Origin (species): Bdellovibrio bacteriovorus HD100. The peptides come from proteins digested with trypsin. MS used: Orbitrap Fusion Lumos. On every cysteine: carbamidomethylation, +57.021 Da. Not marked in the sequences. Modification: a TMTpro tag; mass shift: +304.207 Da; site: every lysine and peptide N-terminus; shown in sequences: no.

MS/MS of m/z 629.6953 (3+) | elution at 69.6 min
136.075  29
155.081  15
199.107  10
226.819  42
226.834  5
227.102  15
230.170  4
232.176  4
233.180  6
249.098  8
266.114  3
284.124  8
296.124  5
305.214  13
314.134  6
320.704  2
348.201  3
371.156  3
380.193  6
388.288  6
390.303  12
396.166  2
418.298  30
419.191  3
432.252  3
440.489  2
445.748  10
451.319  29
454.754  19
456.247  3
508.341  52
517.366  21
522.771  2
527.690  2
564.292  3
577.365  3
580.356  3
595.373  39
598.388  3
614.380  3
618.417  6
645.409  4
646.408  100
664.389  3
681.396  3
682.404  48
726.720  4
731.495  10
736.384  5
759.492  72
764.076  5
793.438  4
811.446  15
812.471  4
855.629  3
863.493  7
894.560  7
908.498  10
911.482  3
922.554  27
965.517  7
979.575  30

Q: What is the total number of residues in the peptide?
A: Length: 12 residues.

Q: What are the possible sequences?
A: IVEIYGPESSGK
Confidence: confident

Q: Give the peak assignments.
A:
451.319: y1
508.341: y2
595.373: y3
682.404: y4
811.446: y5
908.498: y6
454.754: y6++
965.517: y7
418.298: b1
517.366: b2
646.408: b3
759.492: b4
922.554: b5
979.575: b6
577.365: y3-H2O
664.389: y4-H2O
793.438: y5-H2O
445.748: y6-H2O++
390.303: a1
618.417: a3
731.495: a4
894.560: a5
155.081: internal GP
199.107: internal PE-CO
227.102: internal PE
266.114: internal GPE-H2O
284.124: internal GPE
296.124: internal PES-H2O
314.134: internal PES
371.156: internal GPES
136.075: Imm-Y
305.214: whole tag

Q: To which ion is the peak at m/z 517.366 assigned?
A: m/z 517.366, ion b2, the first 2 residues (IV), charge 1+.

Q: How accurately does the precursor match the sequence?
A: The calculated m/z comes out at 629.6955, for an error of -0.3 ppm.

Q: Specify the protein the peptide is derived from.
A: Protein RecA (recA, A0A150WSG3), residues 75 to 86.